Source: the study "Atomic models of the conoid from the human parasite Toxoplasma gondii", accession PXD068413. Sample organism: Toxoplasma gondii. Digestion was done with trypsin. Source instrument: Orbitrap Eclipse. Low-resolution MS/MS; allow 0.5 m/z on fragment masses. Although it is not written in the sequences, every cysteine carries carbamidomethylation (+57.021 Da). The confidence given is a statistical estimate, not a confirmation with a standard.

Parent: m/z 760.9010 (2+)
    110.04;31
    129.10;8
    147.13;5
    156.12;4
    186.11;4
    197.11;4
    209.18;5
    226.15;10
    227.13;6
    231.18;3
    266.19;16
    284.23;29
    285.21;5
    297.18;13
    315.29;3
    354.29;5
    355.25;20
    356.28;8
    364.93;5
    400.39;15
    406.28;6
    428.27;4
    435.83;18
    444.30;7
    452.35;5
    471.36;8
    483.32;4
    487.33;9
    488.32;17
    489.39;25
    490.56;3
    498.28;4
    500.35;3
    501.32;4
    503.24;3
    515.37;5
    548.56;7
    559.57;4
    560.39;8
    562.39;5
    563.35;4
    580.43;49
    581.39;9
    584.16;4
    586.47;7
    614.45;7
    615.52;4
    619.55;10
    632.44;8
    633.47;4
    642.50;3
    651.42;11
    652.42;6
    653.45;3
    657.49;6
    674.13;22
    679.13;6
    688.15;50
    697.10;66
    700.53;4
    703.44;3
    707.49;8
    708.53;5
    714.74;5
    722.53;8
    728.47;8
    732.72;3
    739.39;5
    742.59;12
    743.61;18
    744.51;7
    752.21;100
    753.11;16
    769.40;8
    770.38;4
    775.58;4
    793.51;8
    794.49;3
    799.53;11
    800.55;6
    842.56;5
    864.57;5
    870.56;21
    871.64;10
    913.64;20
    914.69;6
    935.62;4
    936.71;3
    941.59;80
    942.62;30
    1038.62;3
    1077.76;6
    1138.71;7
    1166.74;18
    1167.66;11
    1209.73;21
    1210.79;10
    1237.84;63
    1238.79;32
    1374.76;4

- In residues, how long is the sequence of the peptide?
  Residues: 16.

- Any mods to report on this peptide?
  Nope.

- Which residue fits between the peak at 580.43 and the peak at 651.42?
  The interval measures 70.99 and matches alanine (A), residue mass 71.04.

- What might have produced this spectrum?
  1. GRTEAAAAAAAPQAHK (very strong, 99%)

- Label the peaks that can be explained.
  m/z 110.04: Imm-H
m/z 129.10: y1-H2O
m/z 147.13: y1
m/z 197.11: b2-NH3
m/z 266.19: y2-H2O
m/z 284.23: y2
m/z 297.18: b3-H2O
m/z 315.29: b3
m/z 355.25: y3
m/z 400.39: b9^2
m/z 435.83: b10^2
m/z 444.30: b4
m/z 471.36: b11^2
m/z 483.32: y4
m/z 487.33: a5
m/z 498.28: b5-NH3
m/z 515.37: b5
m/z 562.39: y5-H2O
m/z 580.43: y5
m/z 581.39: y5 M+1
m/z 586.47: b6
m/z 619.55: b14^2
m/z 651.42: y6
m/z 652.42: y6 M+1
m/z 657.49: b7
m/z 688.15: b15^2
m/z 722.53: y7
m/z 728.47: b8
m/z 752.21: parent-H2O^2
m/z 793.51: y8
m/z 794.49: y8 M+1
m/z 799.53: b9
m/z 800.55: b9 M+1
m/z 842.56: a10
m/z 864.57: y9
m/z 870.56: b10
m/z 871.64: b10 M+1
m/z 935.62: y10
m/z 941.59: b11
m/z 942.62: b11 M+1
m/z 1038.62: b12
m/z 1077.76: y12
m/z 1138.71: a13
m/z 1166.74: b13
m/z 1167.66: b13 M+1
m/z 1209.73: a14
m/z 1237.84: b14
m/z 1238.79: b14 M+1
m/z 1374.76: b15

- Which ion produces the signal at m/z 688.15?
  m/z 688.15 represents b15^2, namely the first 15 residues (GRTEAAAAAAAPQAH), charge 2+.

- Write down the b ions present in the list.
  b3, b4, b5, b6, b7, b8, b9, b10, b11, b12, b13, b14 and b15.

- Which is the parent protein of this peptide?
  Minor histocompatibility antigen h13, putative (TGME49_237150, S8GDV7), residues 2 to 17.